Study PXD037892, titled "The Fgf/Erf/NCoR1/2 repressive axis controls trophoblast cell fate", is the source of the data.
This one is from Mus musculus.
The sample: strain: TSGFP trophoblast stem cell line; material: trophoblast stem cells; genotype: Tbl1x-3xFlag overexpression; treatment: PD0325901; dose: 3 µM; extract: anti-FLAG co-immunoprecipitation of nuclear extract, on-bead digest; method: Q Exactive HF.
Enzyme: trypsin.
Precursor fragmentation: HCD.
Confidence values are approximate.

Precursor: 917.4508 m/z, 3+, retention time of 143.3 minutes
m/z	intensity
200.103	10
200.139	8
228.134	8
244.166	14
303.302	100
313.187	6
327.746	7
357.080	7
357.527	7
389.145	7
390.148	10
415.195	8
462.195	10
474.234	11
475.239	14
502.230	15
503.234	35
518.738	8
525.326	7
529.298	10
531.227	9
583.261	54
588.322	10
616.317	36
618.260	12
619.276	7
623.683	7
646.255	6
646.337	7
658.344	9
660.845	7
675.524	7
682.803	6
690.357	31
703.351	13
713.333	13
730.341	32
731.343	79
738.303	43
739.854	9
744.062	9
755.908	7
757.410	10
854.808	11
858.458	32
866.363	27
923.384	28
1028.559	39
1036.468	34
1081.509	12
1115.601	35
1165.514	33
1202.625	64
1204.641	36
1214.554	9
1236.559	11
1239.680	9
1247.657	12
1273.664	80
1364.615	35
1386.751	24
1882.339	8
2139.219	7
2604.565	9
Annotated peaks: 200.103 (internal-AQ) | 200.139 (internal-VQ-CO) | 228.134 (internal-VQ) | 244.166 (y2) | 313.187 (internal-AQI) | 462.195 (b8++) | 518.738 (b9++) | 529.298 (y5) | 583.261 (b10++) | 658.344 (y6) | 682.803 (b12++) | 730.341 (b13-H2O++) | 738.303 (b6) | 757.410 (y7) | 858.458 (y8) | 866.363 (b7) | 923.384 (b8) | 1028.559 (y10) | 1036.468 (b9) | 1115.601 (y11) | 1165.514 (b10) | 1202.625 (y12) | 1236.559 (b11) | 1273.664 (y13) | 1364.615 (b12) | 1386.751 (y14)
Putative peptide: NHEEEVQGLEAQIASSGLTVEVDAPK, 0.99
PTMs: none | Elemental formula: C116H188N32O45 | Calculated mass: 2749.3406 Da | Precursor mass error: -3.7 ppm | From protein: Keratin, type I cytoskeletal 18 (Krt18, P05784) | Taxon: Mus musculus | Measured neutral mass: 2749.331 Da